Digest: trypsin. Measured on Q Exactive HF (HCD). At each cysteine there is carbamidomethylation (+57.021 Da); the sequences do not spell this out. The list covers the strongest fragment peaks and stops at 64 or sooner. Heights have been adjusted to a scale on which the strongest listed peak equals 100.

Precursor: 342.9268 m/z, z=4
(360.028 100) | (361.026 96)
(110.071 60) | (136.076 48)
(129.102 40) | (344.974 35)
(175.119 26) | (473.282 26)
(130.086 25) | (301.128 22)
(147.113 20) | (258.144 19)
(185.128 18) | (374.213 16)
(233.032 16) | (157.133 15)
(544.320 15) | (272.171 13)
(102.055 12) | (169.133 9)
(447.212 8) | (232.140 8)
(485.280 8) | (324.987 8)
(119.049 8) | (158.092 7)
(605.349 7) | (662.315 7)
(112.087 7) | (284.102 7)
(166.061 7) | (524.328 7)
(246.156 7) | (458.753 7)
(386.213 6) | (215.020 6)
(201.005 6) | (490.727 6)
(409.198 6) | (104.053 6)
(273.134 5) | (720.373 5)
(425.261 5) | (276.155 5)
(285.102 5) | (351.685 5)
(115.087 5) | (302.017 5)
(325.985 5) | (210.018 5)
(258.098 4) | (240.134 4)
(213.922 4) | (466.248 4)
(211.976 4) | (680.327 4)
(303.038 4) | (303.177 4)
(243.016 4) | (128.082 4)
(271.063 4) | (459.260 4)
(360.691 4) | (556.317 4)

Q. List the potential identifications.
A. YHHMRPASLEK
Certainty: 99%

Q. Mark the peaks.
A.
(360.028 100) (none) | (361.026 96) (none)
(110.071 60) (immonium H) | (136.076 48) (immonium Y)
(129.102 40) (y1-18) | (344.974 35) (none)
(175.119 26) (none) | (473.282 26) (none)
(130.086 25) (y1-17) | (301.128 22) (b2)
(147.113 20) (y1) | (258.144 19) (y2-18)
(185.128 18) (none) | (374.213 16) (none)
(233.032 16) (none) | (157.133 15) (none)
(544.320 15) (none) | (272.171 13) (none)
(102.055 12) (immonium E) | (169.133 9) (none)
(447.212 8) (b7^2) | (232.140 8) (none)
(485.280 8) (none) | (324.987 8) (none)
(119.049 8) (none) | (158.092 7) (none)
(605.349 7) (none) | (662.315 7) (none)
(112.087 7) (immonium R-17) | (284.102 7) (none)
(166.061 7) (none) | (524.328 7) (none)
(246.156 7) (none) | (458.753 7) (none)
(386.213 6) (none) | (215.020 6) (none)
(201.005 6) (none) | (490.727 6) (b8^2)
(409.198 6) (none) | (104.053 6) (immonium M)
(273.134 5) (a2) | (720.373 5) (none)
(425.261 5) (none) | (276.155 5) (y2)
(285.102 5) (none) | (351.685 5) (none)
(115.087 5) (none) | (302.017 5) (none)
(325.985 5) (none) | (210.018 5) (none)
(258.098 4) (none) | (240.134 4) (none)
(213.922 4) (none) | (466.248 4) (y8^2)
(211.976 4) (none) | (680.327 4) (none)
(303.038 4) (none) | (303.177 4) (none)
(243.016 4) (none) | (128.082 4) (none)
(271.063 4) (none) | (459.260 4) (none)
(360.691 4) (none) | (556.317 4) (none)

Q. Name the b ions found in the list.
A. b2, b7 and b8.

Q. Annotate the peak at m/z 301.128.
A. The ion at m/z 301.128 is b2, corresponding to the first 2 residues (YH), charge 1+.

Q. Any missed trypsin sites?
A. No site was missed.

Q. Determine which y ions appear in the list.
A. y1, y2 and y8.